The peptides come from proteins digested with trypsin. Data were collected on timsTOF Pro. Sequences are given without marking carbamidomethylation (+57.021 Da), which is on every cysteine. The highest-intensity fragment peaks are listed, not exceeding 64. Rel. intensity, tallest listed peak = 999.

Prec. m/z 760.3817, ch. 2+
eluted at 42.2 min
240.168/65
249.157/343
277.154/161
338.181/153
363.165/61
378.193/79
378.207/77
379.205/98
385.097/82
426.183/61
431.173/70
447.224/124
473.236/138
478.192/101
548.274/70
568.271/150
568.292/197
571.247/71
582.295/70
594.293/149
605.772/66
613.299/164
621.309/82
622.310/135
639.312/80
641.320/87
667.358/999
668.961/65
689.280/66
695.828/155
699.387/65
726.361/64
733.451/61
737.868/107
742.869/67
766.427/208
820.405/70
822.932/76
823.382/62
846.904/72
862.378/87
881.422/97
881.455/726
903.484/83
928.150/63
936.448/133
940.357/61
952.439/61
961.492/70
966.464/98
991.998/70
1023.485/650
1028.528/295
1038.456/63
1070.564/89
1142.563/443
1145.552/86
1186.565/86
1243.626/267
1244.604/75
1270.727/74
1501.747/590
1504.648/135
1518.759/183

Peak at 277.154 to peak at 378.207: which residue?
The observed gap, 101.053, agrees with the residue mass of threonine (T), 101.048.

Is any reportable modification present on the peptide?
None.

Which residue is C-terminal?
Arginine (R)

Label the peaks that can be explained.
y2 +YR 338.181, y4 +MV 568.292, y5 +V 667.358, y6 +V 766.427, y7 +D 881.455, y8 +F 1028.528, y9 +N 1142.563, y10²⁺ +T 622.310, b2 +YL 277.154, b3 +T 378.207, b5 +NF 639.312, y10-H2O²⁺ 613.299, b5-H2O 621.309, a2 249.157, TNF internal 363.165, TNFD internal 478.192

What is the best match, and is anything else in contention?
YLTNFDVVMVYR, confident, 99%

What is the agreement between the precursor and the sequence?
Error -3.4 ppm vs. calculated m/z 760.3843.

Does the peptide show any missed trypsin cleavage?
No site was missed.

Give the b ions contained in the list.
b2, b3 and b5.

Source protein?
M28 Zn-Peptidase (CCNA_00933, A0A0H3C4Z2), residues 281 to 292.